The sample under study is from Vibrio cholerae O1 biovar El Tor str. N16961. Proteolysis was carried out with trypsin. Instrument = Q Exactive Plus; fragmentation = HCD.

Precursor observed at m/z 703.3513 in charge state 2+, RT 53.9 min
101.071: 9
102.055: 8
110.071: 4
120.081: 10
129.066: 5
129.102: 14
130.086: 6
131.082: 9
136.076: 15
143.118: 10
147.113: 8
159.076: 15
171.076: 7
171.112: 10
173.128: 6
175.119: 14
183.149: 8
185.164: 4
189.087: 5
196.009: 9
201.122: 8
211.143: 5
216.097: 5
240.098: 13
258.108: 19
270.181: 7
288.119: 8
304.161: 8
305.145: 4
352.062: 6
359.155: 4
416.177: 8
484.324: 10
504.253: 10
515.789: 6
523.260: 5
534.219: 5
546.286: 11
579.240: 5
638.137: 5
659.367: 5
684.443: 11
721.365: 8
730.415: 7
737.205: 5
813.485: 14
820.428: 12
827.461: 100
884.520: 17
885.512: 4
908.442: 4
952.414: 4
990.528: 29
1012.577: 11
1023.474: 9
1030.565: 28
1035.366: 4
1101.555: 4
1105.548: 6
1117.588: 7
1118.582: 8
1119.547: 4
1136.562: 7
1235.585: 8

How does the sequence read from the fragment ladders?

The neutral mass of the precursor (m/z 703.3513, 2+) is 1404.688 Da.

In the y series, reading runs from the C-terminus and begins at water plus a proton (19.018):
y1 175.119: +156.101 = R
y2 304.161: +129.042 = E
y4 546.286: +242.125 = a mass that would fit E + L/I, or K + N
y5 659.367: +113.081 = L/I
y6 730.415: +71.048 = A
y7 827.461: +97.046 = P
y8 990.528: +163.067 = Y
y9 1118.582: +128.054 = Q
From the last y ion to the intact peptide (MH+): 287.11 = a mass that would fit T + W

In the b series, reading runs from the N-terminus and begins at a proton (1.007):
b2 159.076: +158.069 = a mass that would fit A + S, or G + T
b3 288.119: +129.043 = E
b4 416.177: +128.058 = Q
b5 579.240: +163.063 = Y

Sequence with mass gaps: [158.069 Da]EQYPAL[242.125 Da]ER. I and L are not distinguished.

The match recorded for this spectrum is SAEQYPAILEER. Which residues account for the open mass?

SA accounts for the 158.069 gap (calc. 158.069).
LE accounts for the 242.125 gap (calc. 242.127).
Calculated mass 1404.689 Da; observed 1404.688 Da.

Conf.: secure, 99%
Peaks accounted for: imm(Q) 101.071, imm(E) 102.055, a2 131.082, imm(Y) 136.076, b2 159.076, y1 175.119, b3 288.119, y2 304.161, b4 416.177, y4 546.286, b5 579.240, y5 659.367, y6 730.415, y7 827.461, y8 990.528, y9-NH3 1101.555, y9 1118.582